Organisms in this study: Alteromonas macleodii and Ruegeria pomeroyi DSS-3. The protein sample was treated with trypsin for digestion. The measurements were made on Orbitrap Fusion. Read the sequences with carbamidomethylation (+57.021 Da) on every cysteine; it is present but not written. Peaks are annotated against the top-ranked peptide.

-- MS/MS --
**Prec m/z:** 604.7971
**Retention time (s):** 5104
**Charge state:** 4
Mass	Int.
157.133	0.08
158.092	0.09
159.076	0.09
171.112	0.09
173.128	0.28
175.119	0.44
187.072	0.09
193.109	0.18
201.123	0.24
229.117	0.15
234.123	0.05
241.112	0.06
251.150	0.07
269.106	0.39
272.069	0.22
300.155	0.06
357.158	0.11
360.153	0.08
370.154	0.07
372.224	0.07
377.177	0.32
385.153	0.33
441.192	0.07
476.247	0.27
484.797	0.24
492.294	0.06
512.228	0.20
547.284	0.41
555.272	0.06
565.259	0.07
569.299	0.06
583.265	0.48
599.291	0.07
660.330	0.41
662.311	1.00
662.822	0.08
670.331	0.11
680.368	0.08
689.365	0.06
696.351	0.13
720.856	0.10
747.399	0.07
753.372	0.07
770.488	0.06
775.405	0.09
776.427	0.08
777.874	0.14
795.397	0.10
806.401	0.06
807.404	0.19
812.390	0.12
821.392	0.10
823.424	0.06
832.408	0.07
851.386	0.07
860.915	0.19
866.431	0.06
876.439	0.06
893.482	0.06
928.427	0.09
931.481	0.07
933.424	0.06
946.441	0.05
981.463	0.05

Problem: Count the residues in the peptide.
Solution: Length: 23 residues.

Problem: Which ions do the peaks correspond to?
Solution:
m/z 158.092: y1-NH3
m/z 159.076: internal DA-CO
m/z 171.112: internal LG
m/z 173.128: internal SL-CO
m/z 175.119: y1
m/z 187.072: internal DA
m/z 201.123: internal SL
m/z 229.117: internal LD
m/z 241.112: a2
m/z 269.106: b2
m/z 300.155: internal LDA
m/z 360.153: y3-NH3
m/z 370.154: b3
m/z 377.177: y3
m/z 441.192: b4
m/z 476.247: y4
m/z 512.228: b5
m/z 547.284: y5
m/z 555.272: y15^3+
m/z 565.259: b6-H2O
m/z 583.265: b6
m/z 662.311: y6
m/z 696.351: b7
m/z 720.856: b14^2+
m/z 753.372: b8
m/z 777.874: b15^2+
m/z 812.390: b16-H2O^2+
m/z 821.392: b16^2+
m/z 832.408: y15^2+
m/z 860.915: y16^2+

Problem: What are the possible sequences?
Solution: HMTAAALGFDRPTANSLDAVSDR 0.99
Probably mixed in: GHALGYAYDADSTVFAR (3+, m/z 605.29): y4 492.294, b6 599.291, b7 670.331, y6 680.368, y7 795.397, y8 866.431, y9 981.463